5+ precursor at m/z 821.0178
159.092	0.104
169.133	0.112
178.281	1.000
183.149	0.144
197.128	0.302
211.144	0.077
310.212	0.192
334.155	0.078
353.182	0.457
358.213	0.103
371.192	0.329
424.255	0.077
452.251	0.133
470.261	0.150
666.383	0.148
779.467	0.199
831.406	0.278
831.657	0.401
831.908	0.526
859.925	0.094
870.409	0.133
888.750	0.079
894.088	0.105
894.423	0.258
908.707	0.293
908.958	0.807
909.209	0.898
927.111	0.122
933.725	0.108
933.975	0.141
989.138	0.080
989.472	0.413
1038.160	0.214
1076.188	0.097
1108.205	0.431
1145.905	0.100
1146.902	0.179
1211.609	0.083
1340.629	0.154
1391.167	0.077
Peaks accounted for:
159.09 → imm. W
310.21 → internal PVI
353.18 → b3-H2O
358.21 → internal PIF
371.19 → b3
424.26 → internal QVPV
452.25 → b4-H2O
470.26 → b4
666.38 → b6
779.47 → b7
870.41 → y23+++
894.09 → y24+++
894.42 → y24+++ 13C
927.11 → y25+++
989.14 → y26+++
1038.16 → y27+++
1108.21 → y29+++
1145.91 → y30+++
1340.63 → y24++
Sequence: ELQVPVIPIFWVAGEDHDLDEINFVHTSEENGPVKK
Conf.: fairly confident
Next best: nothing close
Modifications: none
Chemical formula: C187H282N46O58
Calculated mass: 4100.0531 Da
Precursor error: -0.1 ppm
Explained intensity: 36%
Cleavages seen: 9 of 35
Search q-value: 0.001
Order taken from the database: E1-Q3, P5-V6, P8-I9, G14-K36

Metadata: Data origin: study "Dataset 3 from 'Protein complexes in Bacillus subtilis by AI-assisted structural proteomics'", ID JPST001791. The sample was obtained from Bacillus subtilis subsp. subtilis str. 168. Sample conditions: strain: 168; material: cells, soluble proteome; treatment: in-cell crosslinking with DSSO; extract: crosslinked peptides enriched by cation exchange and size exclusion chromatography. Enzyme used for proteolysis: trypsin. These spectra were measured on Orbitrap Fusion Lumos.